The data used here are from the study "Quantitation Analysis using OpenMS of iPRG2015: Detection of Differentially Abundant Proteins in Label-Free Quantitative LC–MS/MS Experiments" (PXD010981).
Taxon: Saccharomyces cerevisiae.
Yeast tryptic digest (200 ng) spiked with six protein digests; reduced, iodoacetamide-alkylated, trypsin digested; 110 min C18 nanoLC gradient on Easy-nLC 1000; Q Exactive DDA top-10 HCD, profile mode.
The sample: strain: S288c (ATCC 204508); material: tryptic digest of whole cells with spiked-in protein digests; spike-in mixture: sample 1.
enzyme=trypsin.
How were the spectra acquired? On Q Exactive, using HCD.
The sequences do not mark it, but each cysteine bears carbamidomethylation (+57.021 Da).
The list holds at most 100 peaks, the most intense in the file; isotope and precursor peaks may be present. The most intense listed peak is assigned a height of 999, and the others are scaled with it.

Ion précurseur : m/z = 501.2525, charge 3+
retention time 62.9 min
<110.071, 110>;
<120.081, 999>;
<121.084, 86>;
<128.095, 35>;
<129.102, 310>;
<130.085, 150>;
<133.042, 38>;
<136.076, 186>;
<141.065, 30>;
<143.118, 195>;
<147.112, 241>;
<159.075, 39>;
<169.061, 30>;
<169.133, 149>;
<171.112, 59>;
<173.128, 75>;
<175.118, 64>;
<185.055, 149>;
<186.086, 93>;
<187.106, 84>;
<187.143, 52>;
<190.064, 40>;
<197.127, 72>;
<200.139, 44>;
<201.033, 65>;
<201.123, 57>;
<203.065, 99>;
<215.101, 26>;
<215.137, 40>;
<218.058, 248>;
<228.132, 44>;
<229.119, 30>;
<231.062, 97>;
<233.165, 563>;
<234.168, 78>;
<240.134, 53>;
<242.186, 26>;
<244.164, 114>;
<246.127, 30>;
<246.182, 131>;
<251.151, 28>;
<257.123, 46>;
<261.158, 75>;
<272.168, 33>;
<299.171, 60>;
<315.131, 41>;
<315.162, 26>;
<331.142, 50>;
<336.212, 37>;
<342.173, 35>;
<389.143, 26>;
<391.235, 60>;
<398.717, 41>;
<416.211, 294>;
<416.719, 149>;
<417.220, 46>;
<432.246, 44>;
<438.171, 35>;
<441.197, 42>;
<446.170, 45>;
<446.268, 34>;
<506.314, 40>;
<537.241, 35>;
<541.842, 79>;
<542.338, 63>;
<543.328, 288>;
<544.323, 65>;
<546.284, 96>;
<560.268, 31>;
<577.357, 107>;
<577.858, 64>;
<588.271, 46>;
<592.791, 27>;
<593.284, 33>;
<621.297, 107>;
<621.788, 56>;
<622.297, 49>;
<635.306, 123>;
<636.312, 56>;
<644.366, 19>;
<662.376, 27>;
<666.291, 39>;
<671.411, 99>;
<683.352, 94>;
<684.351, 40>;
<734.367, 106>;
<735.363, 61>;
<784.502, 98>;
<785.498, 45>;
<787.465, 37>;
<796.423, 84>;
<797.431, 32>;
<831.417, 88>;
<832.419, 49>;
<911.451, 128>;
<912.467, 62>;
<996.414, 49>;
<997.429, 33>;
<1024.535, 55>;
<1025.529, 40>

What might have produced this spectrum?
FIGCIDLHNGEVK
Probability: 99%

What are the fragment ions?
120.081: Imm-F; 233.165: a2; 129.102: y1-H2O; 147.112: y1; 130.085: y1-NH3; 246.182: y2; 911.451: y8; 110.071: Imm-H; 621.297: y11^2+; 546.284: y5; 683.352: y6; 121.084: Imm-F isotope; 796.423: y7; 234.168: a2 isotope; 261.158: b2; 1024.535: y9; 331.142: IGC internal; 446.170: GCID internal; 432.246: y4; 398.717: y7^2+; 684.351: y6 isotope; 133.042: Imm-C(cam); 342.173: y6^2+; 438.171: HNGE internal; 797.431: y7 isotope; 592.791: y10^2+

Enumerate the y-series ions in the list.
y1, y2, y4, y5, y6, y7, y8, y9, y10 and y11.

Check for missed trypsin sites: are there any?
Zero.

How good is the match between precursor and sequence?
The calculated m/z equals 501.2538; accordingly, the error equals -2.5 ppm.